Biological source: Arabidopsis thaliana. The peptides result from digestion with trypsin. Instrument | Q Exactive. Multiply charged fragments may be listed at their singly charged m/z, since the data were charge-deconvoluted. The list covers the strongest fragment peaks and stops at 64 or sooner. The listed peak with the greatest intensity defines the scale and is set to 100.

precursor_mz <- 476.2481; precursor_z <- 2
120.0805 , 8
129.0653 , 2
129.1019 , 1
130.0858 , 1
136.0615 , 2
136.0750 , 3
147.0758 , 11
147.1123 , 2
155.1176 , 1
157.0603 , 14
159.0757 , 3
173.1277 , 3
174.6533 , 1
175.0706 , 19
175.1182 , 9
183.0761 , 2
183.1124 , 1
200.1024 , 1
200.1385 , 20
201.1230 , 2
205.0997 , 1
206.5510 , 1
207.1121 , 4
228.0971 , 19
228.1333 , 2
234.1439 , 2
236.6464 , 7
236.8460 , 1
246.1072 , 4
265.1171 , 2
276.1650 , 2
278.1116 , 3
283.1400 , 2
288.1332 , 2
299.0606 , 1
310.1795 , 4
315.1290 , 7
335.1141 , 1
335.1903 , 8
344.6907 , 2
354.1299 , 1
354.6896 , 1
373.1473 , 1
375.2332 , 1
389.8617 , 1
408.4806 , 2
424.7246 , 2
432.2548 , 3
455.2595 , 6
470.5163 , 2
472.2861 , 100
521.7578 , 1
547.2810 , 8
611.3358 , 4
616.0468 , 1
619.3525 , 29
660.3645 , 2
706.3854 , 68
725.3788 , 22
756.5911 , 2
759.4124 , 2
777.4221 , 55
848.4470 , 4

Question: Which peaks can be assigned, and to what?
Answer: 175.12 y1 | 276.17 y2 | 375.23 y3 | 472.29 y4 | 236.65 y4²⁺ | 619.35 y5 | 310.18 y5²⁺ | 706.39 y6 | 777.42 y7 | 175.07 b2 | 246.11 b3 | 455.26 y4-NH3 | 228.13 y4-NH3²⁺ | 344.69 y6-H2O²⁺ | 759.41 y7-H2O | 157.06 b2-H2O | 228.10 b3-H2O | 315.13 b4-H2O | 147.08 a2 | 159.08 internal SA | 173.13 internal VT-CO | 183.11 internal VT-H2O | 201.12 internal VT | 120.08 immonium F

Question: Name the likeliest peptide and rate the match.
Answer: SSASFPVTR [99%]

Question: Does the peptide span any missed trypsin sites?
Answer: No, none.

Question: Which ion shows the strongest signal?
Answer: The ion observed at m/z 472.2861 is y4. It represents the last 4 residues (PVTR), charge 1+.